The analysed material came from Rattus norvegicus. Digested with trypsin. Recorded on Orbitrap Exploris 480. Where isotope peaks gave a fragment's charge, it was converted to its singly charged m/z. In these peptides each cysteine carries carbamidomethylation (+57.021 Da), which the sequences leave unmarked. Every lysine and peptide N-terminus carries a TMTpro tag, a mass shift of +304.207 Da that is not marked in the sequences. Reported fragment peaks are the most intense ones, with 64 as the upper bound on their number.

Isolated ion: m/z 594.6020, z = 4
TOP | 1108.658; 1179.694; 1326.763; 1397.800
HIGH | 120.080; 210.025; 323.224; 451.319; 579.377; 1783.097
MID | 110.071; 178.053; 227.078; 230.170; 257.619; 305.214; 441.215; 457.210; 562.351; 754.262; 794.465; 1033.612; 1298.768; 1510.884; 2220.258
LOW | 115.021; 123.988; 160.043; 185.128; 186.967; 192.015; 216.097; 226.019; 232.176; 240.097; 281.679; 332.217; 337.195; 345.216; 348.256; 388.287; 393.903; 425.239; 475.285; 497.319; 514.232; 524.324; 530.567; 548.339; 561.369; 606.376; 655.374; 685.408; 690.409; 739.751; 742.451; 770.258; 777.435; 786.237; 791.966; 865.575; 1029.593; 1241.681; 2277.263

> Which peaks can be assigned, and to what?
120.08 (imm(F)), 185.13 (int(AL)), 216.10 (int(SQ)), 281.68 (y2-NH3++), 305.21 (intact tag), 451.32 (y1), 497.32 (b3++), 561.37 (y2-H2O), 562.35 (y2-NH3), 579.38 (y2), 655.37 (b6-NH3++), 690.41 (y3-NH3), 777.44 (y4-NH3), 794.47 (y4), 865.58 (b2), 1108.66 (b4), 1179.69 (b5), 1298.77 (a6), 1326.76 (b6), 1397.80 (b7), 1510.88 (b8)

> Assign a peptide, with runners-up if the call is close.
QKQDAFALASQQK
Assignment confidence: 99%
Could also be: nothing close